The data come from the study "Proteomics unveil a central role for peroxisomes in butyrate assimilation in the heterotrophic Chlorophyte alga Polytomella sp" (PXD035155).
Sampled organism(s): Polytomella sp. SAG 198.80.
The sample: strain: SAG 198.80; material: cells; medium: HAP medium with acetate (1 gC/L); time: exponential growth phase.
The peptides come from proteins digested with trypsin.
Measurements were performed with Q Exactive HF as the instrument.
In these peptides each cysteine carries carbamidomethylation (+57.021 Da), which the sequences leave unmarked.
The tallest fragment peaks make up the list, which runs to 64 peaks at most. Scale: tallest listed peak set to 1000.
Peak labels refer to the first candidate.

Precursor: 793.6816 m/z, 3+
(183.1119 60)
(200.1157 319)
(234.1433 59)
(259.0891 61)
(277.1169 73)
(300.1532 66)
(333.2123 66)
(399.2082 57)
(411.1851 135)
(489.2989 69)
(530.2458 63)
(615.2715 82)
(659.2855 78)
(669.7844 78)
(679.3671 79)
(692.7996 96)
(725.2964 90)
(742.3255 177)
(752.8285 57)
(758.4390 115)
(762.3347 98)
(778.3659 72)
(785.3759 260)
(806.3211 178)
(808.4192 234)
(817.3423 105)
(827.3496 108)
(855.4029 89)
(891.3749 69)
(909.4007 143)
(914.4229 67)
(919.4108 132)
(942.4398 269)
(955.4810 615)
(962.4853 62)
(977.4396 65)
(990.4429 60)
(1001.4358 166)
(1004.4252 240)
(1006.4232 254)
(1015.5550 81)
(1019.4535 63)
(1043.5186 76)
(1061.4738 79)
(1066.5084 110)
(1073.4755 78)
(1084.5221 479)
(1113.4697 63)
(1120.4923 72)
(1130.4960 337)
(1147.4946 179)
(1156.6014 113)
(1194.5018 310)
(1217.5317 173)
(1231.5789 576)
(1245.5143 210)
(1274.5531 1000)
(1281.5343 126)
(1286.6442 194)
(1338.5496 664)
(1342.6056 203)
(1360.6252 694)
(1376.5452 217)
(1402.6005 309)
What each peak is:
- 399.2082: y3 +SHR
- 530.2458: y4 +M
- 659.2855: y5 +E
- 806.3211: y6 +M[Oxidation]
- 919.4108: y7 +I
- 1194.5018: y10 +GMS
- 1281.5343: y11 +S
- 1338.5496: y12 +G
- 669.7844: y12(2+)
- 742.3255: y6-64
- 942.4398: y8-64
- 1073.4755: y9-64
- 1130.4960: y10-64
- 1217.5317: y11-64
- 1274.5531: y12-64
- 725.2964: y13-17(2+)
Best hit: AQADLIDWQGSGMSIM[Oxidation]EMSHR - high, 90%
Modified residues: oxidation on M16 | Molecular formula: C98H155N29O34S3 | Monoisotopic mass: 2378.0453 Da | Intensity explained: 33% | Cleavages seen: 8 of 20 | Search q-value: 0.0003 | Source protein: Phosphoserine aminotransferase (PPAR00522_LOCUS22059, A0A7S0VRF6) | Position in protein: 56-76 | Measured neutral mass: 2378.023 Da
Looks chimeric with: QVEFEFEQQYLK (2+), giving y6 808.4192, b7 909.4007, y7 955.4810, y8 1084.5221